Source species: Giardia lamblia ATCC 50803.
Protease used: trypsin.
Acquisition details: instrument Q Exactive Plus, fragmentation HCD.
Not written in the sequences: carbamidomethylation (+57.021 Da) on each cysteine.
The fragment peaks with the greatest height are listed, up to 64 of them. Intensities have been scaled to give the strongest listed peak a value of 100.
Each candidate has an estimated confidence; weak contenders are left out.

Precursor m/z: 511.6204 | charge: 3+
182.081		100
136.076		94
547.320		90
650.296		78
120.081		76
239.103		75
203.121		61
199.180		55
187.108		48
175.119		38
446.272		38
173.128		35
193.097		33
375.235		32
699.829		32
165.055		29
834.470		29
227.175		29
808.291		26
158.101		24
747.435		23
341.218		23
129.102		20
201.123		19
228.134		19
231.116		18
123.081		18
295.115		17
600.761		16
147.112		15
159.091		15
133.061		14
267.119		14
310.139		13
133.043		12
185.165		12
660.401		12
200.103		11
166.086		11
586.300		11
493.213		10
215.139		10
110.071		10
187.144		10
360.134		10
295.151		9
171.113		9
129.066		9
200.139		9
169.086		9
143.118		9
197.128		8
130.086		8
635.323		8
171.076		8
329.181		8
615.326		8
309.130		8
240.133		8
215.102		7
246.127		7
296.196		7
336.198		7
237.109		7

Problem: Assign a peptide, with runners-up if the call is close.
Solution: {"LIAQCISSITASLR": 0.99}

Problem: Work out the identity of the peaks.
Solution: 133.043 = imm C(cam); 175.119 = y1; 199.180 = a2; 227.175 = b2; 360.134 = int AQC; 375.235 = y3; 446.272 = y4; 547.320 = y5; 586.300 = b5; 660.401 = y6; 747.435 = y7; 834.470 = y8

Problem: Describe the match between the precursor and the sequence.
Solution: Theory gives m/z 511.6203; the error is then +0.1 ppm.

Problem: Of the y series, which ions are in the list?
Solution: y1, y3, y4, y5, y6, y7 and y8.

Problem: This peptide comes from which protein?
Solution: Tubulin alpha chain (GL50803_00103676, A8BPC0, Giardia intestinalis), residues 230 to 243.

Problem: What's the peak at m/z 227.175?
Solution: The ion b2 gives the peak at m/z 227.175; it corresponds to the first 2 residues (LI), charge 1+.